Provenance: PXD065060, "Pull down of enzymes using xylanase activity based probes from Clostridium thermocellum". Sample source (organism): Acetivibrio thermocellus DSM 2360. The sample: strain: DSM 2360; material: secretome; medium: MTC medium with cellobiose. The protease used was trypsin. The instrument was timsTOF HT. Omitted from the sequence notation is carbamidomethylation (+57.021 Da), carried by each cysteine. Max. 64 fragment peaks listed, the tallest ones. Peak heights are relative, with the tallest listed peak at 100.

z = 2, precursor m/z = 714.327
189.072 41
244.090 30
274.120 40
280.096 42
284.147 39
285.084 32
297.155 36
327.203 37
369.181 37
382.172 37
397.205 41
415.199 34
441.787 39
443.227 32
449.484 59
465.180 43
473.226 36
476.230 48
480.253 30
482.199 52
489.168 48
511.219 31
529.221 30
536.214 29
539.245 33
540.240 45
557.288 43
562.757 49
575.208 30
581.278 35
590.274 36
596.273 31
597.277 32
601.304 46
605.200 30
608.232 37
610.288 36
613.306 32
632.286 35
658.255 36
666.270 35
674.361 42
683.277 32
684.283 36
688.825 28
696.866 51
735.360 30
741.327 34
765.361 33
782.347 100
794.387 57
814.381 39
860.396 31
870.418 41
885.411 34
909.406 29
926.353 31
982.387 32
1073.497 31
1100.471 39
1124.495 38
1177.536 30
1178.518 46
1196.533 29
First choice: FYAWDVVNEAVD
Match probability: 0.80
Explained peaks: 382.172 (b3), 529.221 (y5-18), 683.277 (b5), 782.347 (b6), 860.396 (y8), 1100.471 (y10-17), 1124.495 (b9), 1178.518 (b10-17)